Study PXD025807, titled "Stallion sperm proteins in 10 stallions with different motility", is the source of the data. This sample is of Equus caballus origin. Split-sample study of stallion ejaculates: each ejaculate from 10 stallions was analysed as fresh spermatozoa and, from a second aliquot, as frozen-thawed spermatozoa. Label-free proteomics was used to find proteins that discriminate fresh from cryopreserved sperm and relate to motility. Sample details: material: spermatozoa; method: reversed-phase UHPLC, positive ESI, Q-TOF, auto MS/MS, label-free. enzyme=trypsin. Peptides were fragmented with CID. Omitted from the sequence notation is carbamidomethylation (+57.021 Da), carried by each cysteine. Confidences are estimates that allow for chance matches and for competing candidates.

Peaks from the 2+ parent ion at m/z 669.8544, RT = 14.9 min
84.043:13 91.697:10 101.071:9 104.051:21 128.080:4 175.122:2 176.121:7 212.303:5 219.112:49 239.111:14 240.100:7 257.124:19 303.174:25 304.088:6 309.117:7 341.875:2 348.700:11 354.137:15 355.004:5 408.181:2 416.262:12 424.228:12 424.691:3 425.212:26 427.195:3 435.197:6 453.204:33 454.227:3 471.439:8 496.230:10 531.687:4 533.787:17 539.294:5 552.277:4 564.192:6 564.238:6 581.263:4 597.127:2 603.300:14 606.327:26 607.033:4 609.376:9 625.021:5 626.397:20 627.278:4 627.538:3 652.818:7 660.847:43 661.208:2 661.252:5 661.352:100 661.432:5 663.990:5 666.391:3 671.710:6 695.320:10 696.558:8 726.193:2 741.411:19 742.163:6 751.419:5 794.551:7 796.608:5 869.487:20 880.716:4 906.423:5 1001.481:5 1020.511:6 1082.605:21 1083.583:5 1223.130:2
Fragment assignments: y1 +R at 175.122, y2 +Q at 303.174, y3 +I at 416.262, y5 +PL at 626.397, y6 +D at 741.411, y7 +Q at 869.487, y9 +NV at 1082.605, b2 +QQ at 257.124, y5-NH3 at 609.376, b2-H2O at 239.111, b2-NH3 at 240.100, b3-NH3 at 354.137, b4-NH3 at 453.204, b5-NH3 at 581.263, b6-H2O at 695.320, b8-NH3 at 906.423, a1 at 101.071, parent-H2O(2+) at 660.847, parent-NH3(2+) at 661.352, int. QDPL at 454.227, immonium Q-NH3 at 84.043
Peptide call: QQNVQDPLIQR
Match probability: 99%
Modified residues: none
Formula: C56H95N19O19
Theoretical neutral mass: 1337.7052 Da
Bonds covered: 7 of 10
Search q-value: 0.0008
Protein: Coiled-coil domain containing 200 (CCDC200, A0A5F5PT69)
Position in protein: 109-119
Protein's organism: Equus caballus
Measured neutral mass: 1337.694 Da
Order not fixed by the main ion series: N3-V4, P7-L8